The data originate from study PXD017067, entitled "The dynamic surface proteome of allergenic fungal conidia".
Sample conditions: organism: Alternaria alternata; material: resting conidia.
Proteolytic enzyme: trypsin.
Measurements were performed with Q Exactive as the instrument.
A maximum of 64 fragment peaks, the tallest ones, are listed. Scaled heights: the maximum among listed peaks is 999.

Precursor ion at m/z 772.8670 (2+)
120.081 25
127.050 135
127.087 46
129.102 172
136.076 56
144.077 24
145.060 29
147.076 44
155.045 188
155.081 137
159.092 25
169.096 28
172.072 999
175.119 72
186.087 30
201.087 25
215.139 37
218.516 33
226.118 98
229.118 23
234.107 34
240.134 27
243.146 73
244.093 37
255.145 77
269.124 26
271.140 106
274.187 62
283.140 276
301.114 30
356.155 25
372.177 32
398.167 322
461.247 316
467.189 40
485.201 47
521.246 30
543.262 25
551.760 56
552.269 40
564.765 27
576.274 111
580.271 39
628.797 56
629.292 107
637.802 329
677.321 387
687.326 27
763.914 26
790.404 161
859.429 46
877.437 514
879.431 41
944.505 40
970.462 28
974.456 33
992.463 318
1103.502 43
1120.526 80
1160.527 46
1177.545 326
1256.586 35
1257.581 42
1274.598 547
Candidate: GNVPGQDSLTDRASGA
Posterior probability: 99%
Chemical formula: C61H101N21O26
Explained intensity: 85%
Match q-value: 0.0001
Precursor neutral mass: 1543.719 Da
Cleavage: one end was not made by the enzyme
Order not shown by the fragments: G1-N2, R12-A13, G15-A16
Annotation: 147.076 y2, 234.107 y3, 461.247 y5, 576.274 y6, 677.321 y7, 790.404 y8, 877.437 y9, 992.463 y10, 1120.526 y11, 1177.545 y12, 1274.598 y13, 637.802 y13++, 172.072 b2, 271.140 b3, 859.429 y9-H2O, 974.456 y10-H2O, 1103.502 y11-NH3, 551.760 y11-H2O++, 1160.527 y12-NH3, 580.271 y12-H2O++, 1256.586 y13-H2O, 1257.581 y13-NH3, 628.797 y13-H2O++, 629.292 y13-NH3++, 155.045 b2-NH3, 144.077 a2, 243.146 a3, 127.050 int. SG-H2O, 127.087 int. PG-CO, 145.060 int. SG, 155.081 int. PG, 186.087 int. GQ, 215.139 int. LT, 244.093 int. QD, 283.140 int. PGQ, 301.114 int. GQD, 398.167 int. PGQD, 485.201 int. PGQDS